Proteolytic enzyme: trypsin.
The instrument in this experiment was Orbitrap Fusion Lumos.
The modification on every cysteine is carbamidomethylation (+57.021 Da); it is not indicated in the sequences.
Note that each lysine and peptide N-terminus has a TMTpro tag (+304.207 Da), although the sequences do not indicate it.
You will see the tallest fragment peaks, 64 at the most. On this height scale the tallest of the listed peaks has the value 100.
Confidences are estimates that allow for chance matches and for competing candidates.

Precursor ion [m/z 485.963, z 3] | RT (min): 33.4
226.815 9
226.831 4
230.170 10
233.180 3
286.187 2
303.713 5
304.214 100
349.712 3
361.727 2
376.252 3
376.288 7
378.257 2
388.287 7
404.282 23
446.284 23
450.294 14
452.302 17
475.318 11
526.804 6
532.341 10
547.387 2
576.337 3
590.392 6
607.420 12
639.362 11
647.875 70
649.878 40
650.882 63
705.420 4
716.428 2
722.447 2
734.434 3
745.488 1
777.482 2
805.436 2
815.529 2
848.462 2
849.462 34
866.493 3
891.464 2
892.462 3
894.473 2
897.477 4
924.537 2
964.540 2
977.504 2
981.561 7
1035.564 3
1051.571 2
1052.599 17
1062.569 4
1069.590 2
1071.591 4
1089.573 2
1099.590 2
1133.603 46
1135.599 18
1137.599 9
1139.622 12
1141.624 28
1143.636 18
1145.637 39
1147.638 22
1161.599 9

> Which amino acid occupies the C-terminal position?
R (arginine).

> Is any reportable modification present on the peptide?
No.

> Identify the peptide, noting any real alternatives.
#1 VAGTTDKR	0.99

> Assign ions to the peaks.
y2^2 (304.21), y3^2 (361.73), a1 (376.29), b1 (404.28), b2 (475.32), y7^2 (526.80), b3 (532.34), y2-NH3 (590.39), y2 (607.42), y3-NH3 (705.42), b5-H2O (716.43), y3 (722.45), b5 (734.43), b6 (849.46), y5 (924.54), y6-NH3 (964.54), y6 (981.56), y7-NH3 (1035.56), y7 (1052.60)

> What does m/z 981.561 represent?
m/z 981.561 is identified as y6, representing the last 6 residues (GTTDKR), charge 1+.

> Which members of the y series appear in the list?
y2, y3, y5, y6 and y7.